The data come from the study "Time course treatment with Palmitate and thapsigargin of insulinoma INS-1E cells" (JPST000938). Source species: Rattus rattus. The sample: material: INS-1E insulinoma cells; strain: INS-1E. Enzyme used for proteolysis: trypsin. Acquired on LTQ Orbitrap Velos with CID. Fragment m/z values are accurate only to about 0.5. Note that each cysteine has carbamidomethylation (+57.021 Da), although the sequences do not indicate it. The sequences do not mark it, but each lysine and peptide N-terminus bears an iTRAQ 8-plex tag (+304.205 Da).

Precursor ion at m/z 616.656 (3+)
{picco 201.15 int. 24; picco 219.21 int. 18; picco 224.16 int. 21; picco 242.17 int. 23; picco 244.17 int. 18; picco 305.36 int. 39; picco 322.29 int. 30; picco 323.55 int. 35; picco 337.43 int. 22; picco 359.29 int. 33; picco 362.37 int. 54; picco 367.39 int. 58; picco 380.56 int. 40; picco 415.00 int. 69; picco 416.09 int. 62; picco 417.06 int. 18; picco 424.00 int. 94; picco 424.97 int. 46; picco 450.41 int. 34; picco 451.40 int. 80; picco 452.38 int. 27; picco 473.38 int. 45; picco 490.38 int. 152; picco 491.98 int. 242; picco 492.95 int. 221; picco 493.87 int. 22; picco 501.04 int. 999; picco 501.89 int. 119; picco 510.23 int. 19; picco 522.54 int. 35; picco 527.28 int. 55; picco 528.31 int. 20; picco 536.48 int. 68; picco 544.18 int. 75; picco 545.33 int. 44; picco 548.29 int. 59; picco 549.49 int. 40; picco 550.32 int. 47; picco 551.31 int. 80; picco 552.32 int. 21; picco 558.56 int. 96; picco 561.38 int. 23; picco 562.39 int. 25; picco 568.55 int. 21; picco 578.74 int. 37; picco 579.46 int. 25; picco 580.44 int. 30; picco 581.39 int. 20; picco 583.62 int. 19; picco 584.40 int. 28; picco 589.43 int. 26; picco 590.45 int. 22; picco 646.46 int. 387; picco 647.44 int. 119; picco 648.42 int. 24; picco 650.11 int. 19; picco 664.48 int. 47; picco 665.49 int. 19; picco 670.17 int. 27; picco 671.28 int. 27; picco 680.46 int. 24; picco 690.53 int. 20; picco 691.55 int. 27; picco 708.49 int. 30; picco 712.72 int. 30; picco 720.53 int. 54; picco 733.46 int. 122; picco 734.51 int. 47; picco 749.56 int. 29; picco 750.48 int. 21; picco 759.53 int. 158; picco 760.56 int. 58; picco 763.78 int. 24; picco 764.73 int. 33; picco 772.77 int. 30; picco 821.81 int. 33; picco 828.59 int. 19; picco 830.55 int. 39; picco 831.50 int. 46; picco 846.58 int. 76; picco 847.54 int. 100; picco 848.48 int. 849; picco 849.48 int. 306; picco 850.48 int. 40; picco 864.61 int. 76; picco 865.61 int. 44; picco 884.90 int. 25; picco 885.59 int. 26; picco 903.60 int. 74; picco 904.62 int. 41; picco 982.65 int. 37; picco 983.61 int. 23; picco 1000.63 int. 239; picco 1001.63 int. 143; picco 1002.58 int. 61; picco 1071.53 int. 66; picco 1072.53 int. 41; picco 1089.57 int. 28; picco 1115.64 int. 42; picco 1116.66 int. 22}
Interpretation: unidentified
Precursor neutral mass: 1846.946 Da